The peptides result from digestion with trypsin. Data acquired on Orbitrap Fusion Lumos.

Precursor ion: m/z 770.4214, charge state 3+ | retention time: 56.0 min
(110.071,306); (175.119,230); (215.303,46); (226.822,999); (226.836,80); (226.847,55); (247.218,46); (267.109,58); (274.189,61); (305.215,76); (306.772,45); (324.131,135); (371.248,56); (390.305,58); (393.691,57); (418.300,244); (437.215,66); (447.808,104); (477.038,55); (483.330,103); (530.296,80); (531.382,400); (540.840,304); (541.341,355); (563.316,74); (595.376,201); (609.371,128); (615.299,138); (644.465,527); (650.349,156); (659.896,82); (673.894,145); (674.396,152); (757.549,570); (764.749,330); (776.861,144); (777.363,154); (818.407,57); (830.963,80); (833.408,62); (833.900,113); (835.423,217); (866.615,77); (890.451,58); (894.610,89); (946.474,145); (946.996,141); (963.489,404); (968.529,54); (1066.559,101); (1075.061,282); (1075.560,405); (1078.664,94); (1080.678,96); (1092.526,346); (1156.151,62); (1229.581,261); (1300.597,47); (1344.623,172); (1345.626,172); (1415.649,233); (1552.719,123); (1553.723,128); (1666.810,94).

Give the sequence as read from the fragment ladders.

The precursor, m/z 770.4214 with charge state 3+, has neutral mass 2308.242 Da.

From the C-terminus, the y series, with water plus one proton (19.018) as its origin:
y1 175.119: +156.101 = R
y2 274.189: +99.070 = V
y(n) 563.316: +289.127 = an unresolved gap
y(n) 650.349: +87.033 = S
y(n) 835.423: +185.074 = maybe A + N, or G + Q; order not shown
y(n) 963.489: +128.066 = Q
y(n) 1092.526: +129.037 = E
y(n) 1229.581: +137.055 = H
y(n) 1344.623: +115.042 = D
y(n) 1415.649: +71.026 = A
y(n) 1552.719: +137.070 = H
Final y -> MH+: 756.53 = an unresolved gap

We read the b series from the N-terminus, starting from a proton (1.007):
b1 418.300: +417.293 = L/I with the terminal +304.21
b2 531.382: +113.082 = L/I
b3 644.465: +113.083 = L/I
b4 757.549: +113.084 = L/I
b5 894.610: +137.061 = H
b(n) 1080.678: +186.068 = maybe W, or A + D, or E + G; order not shown

Sequence with mass gaps: [TMTpro]-LLLLHADHEQ[gap 185.074]S[gap 289.127]VR. Read L as L or I.

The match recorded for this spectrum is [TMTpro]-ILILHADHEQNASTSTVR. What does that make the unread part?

185.074: NA, 185.080 by calculation
289.127: TST, 289.127 by calculation
The peptide's calculated mass is 2308.246 Da.

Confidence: near certain, 99%
Annotated peaks: 757.549: b4+, 644.465: b3+, 963.489: y9+, 531.382: b2+, 541.341: b7++ iso1, 1092.526: y10+, 764.749: parent-NH3+++, 110.071: immonium H, 540.840: b7++, 1229.581: y11+, 418.300: b1+, 1415.649: y13+, 175.119: y1+, 835.423: y8+, 1345.626: y12+ iso1, 1344.623: y12+, 650.349: y6+, 777.363: y14++ iso1, 674.396: b9++ iso1, 946.474: y17++, 673.894: b9++, 776.861: y14++, 615.299: y11++, 324.131: internal HAD, 1553.723: y14+ iso1, 609.371: b8++, 1552.719: y14+, 447.808: b5++, 483.330: b6++, 1080.678: b7+, 894.610: b5+, 866.615: a5+, 305.215: intact tag, 563.316: y5+, 437.215: internal LHAD, 833.408: y15++, 274.189: y2+, 267.109: internal HE, 390.305: a1+, 818.407: y8-NH3+